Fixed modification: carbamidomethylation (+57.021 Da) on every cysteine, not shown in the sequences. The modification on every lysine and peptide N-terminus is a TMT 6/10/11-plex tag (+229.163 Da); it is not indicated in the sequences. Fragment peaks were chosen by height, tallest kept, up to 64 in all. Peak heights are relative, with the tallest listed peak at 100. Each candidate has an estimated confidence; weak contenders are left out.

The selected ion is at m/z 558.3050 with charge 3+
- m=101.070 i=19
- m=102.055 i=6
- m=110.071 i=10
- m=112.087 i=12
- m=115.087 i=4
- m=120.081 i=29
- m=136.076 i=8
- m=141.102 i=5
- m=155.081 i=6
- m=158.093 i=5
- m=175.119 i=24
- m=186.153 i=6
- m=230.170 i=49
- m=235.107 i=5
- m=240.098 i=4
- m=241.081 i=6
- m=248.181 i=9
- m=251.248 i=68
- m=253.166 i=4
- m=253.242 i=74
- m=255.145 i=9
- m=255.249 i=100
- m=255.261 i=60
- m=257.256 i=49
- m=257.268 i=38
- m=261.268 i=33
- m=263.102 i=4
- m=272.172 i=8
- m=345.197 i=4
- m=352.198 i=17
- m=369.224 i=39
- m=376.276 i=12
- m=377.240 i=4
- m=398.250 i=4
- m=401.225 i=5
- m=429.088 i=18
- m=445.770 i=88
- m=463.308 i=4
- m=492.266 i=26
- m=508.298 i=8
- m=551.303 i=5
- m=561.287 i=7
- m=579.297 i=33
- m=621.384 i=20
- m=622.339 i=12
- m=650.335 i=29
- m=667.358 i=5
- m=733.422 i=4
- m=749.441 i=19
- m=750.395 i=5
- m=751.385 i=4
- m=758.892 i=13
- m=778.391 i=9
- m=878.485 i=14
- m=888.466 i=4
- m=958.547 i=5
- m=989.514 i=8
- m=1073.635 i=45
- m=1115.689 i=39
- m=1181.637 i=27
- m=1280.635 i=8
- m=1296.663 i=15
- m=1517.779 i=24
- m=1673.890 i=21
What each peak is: whole tag (230.170) | y3 (369.224) | b3 (579.297) | b4 (650.335) | imm(F) (120.081) | y10 (1181.637) | b2 (492.266) | y1 (175.119) | y5-NH3 (621.384) | imm(Q) (101.070) | y6-NH3 (749.441) | y3-NH3 (352.198) | y11 (1296.663) | y7-NH3 (878.485) | a4 (622.339) | imm(R-NH3) (112.087) | b5 (778.391) | y2-NH3 (255.145) | y4-NH3 (508.298) | y2 (272.172) | b3-H2O (561.287) | imm(E) (102.055) | y1-NH3 (158.093) | a5 (750.395) | a3 (551.303) | b1 (377.240) | internal-QLR (398.250)
Peptide: FDSAQEQLRPPR
Assignment confidence: 0.99
Molecular formula: C70[13C]4H118N21[15N]O22
Calculated mass: 1671.8896 Da
Explained intensity: 36%
Backbone bonds with an ion: 8 of 11
Organism: Cyprinodon variegatus
Measured neutral mass: 1671.893 Da
Order taken from the database: E6-R9

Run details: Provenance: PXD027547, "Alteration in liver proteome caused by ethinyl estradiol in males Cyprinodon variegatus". Sample origin: Cyprinodon variegatus. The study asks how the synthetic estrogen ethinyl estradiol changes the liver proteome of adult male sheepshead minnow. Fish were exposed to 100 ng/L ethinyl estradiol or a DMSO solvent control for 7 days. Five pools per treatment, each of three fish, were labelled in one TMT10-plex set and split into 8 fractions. The sample: run type: fraction series; material: liver; sex: male; TMT mix: 5 ethinyl estradiol 100 ng/L pools and 5 solvent control (DMSO) pools; time: 7 days exposure. The protease used was trypsin. Acquisition was done on LTQ Orbitrap Elite.